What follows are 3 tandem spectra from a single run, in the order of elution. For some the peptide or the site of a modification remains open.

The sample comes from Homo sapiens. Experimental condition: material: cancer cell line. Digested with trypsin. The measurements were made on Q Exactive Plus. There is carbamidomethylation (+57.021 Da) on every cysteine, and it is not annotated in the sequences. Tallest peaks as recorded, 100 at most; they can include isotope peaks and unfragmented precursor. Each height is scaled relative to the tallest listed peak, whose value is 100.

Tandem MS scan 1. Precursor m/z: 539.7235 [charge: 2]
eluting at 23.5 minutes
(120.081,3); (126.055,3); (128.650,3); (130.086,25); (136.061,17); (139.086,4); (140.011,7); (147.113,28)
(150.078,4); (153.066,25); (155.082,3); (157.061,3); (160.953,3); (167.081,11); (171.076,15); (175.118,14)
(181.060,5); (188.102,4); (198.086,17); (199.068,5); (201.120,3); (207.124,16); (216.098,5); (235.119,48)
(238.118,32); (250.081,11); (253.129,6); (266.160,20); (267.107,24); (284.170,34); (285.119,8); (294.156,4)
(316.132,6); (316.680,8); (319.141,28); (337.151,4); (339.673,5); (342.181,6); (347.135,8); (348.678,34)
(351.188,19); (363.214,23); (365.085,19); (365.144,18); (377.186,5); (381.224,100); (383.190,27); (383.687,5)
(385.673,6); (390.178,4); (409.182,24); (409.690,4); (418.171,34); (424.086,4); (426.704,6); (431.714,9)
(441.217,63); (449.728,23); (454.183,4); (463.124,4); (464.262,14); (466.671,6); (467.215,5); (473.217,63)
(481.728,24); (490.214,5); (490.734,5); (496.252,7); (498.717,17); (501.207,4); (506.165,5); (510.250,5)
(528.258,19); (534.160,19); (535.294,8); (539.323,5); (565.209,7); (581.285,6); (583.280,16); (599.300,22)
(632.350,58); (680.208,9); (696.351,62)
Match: QSS(+79.97)PAM(+15.99)PHK (almost certain, 99%)
Peaks accounted for: y1 +K 147.113, y2 +H 284.170, y3 +P 381.224, y4 +M(+15.99) 528.258, y5 +A 599.300, y6 +P 696.351, y6(2+) 348.678, b2 +QS 216.098, b8(2+) 466.671, y1-17 130.086, y2-18 266.160, y3-18 363.214, y4-64 464.262, y4-18 510.250, y5-64 535.294, y6-64 632.350, y6-64(2+) 316.680, y7-98(2+) 383.190, y8-98(2+) 426.704, b2-18 198.086, b2-17 199.068, b3-98 285.119, b3-18 365.085, b4-17 463.124, b5-17 534.160, b6-18 680.208, a2 188.102, precursor-98(2+) 490.734, int(PAM(+15.99)) 316.132

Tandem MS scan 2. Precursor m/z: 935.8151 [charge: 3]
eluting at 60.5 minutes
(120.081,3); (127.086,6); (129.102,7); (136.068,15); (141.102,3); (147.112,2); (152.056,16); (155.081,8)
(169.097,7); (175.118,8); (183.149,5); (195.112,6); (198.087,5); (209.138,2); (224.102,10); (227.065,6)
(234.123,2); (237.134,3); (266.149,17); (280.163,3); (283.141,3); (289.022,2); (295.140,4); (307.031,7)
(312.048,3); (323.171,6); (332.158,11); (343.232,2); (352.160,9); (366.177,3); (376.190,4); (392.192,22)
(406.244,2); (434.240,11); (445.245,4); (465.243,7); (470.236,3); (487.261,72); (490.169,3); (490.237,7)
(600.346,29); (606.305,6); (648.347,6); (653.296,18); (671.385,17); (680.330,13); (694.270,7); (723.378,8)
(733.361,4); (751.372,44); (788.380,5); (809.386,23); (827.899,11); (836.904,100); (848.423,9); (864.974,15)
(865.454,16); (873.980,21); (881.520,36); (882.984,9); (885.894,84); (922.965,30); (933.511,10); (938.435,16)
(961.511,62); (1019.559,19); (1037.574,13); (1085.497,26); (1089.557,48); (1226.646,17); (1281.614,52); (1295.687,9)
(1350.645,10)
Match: HVEVSQAPLPPAPAYLSS(+79.97)PLALPSQR (about even, 50%) / HVEVSQAPLPPAPAYLS(+79.97)SPLALPSQR (about even, 45%)
Too few site-determining ions to place the modification firmly.
Peaks accounted for under the best match: y1 +R 175.118, y4 +PSQ 487.261, y5 +L 600.346, y6 +A 671.385, y8 +PL 881.520, y17(2+) 922.965, b2 +HV 237.134, b3 +E 366.177, b4 +V 465.243, b6 +SQ 680.330, b7 +A 751.372, b7(2+) 376.190, b8 +P 848.423, b9 +L 961.511, b12 +PPA 1226.646, y4-17 470.236, y10-98 1037.574, y17-98(2+) 873.980, b6-17(2+) 332.158, b7-18 733.361, a2 209.138, a7 723.378, a9 933.511, int(PPA) 266.149, int(PPAPA) 434.240, int(PAYL) 445.245

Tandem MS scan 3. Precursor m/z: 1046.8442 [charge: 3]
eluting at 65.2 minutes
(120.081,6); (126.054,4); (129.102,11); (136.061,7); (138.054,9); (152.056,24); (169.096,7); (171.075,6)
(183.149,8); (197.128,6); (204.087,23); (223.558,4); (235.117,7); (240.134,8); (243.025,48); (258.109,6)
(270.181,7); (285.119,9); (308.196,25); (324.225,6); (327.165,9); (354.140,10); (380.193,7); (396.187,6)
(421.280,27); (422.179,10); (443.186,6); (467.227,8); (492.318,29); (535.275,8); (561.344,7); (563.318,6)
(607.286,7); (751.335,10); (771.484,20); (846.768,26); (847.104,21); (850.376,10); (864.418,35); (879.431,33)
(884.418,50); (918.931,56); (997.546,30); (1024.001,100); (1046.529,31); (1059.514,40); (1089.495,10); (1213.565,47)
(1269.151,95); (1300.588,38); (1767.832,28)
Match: ASGSLSPPILAPLS(+79.97)PGAEISPHDLSLESCR (highly likely, 90%)
Peaks accounted for: y3 +SCR 422.179, y6 +SLE 751.335, y7 +L 864.418, y10 +PHD 1213.565, y10(2+) 607.286, y11 +S 1300.588, y16 1767.832, y16(2+) 884.418, y17-98(2+) 918.931, y19-98(2+) 1024.001, y20-98(2+) 1059.514, b4-18 285.119, int(AP) 169.096, int(PH) 235.117, int(GAE) 258.109, int(PPI) 308.196, int(PIL) 324.225, int(PPIL) 421.280, int(PPILA) 492.318